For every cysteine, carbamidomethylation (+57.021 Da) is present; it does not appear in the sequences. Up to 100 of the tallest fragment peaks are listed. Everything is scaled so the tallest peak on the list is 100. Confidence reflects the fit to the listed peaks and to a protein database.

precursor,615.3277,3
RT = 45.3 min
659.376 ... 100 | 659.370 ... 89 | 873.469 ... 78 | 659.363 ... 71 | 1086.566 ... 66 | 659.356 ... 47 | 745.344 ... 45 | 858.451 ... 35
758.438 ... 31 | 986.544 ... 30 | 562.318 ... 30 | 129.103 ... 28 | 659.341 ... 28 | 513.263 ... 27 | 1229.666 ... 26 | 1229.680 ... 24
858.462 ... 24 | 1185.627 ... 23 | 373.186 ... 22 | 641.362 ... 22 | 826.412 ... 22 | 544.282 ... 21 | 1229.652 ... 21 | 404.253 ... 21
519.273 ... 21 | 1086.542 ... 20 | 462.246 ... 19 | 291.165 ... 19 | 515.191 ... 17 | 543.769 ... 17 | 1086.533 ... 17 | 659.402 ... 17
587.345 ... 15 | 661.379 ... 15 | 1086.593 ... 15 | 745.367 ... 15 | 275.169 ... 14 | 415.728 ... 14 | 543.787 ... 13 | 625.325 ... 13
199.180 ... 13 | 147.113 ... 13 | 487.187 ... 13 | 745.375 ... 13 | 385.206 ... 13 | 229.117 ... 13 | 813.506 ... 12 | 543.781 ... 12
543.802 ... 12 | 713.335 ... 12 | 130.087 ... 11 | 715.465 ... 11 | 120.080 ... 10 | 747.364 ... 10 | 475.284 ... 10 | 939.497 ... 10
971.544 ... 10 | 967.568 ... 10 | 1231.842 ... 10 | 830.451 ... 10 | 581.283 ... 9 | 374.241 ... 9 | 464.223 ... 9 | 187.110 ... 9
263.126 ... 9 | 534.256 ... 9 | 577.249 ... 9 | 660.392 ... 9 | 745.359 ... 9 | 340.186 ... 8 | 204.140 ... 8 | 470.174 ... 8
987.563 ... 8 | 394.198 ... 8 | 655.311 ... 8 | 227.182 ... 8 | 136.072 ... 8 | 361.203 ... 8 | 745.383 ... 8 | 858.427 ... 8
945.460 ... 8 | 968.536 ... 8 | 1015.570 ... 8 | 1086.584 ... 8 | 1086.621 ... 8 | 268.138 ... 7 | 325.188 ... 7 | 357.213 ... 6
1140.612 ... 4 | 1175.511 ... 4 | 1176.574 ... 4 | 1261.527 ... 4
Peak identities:
147.11,y1
275.17,y2
374.24,y3
475.28,y4
562.32,y5
659.37,y6
758.44,y7
873.47,y8
986.54,y9
325.19,b3
462.25,b4
519.27,b5
745.36,b7
373.19,b7++
858.45,b8
971.54,b9
1086.57,b10
543.78,b10++
1185.63,b11
129.10,y1-H2O
130.09,y1-NH3
357.21,y3-NH3
641.36,y6-H2O
968.54,y9-H2O
830.45,a8
340.19,internal PEI
385.21,internal VPST
513.26,internal PSTVQ
Best hit: PNLHGPEILDVPSTVQK
Match probability: 0.99
Mass error: -12.3 ppm
Cleavages seen: 13 of 16
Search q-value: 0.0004
Measured neutral mass: 1842.961 Da
Stretches of unproven order: P1-L3, P6-E7

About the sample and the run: The study's record names Pan troglodytes and Pongo pygmaeus. Peptides were produced with trypsin as the protease. Instrument: Orbitrap Fusion.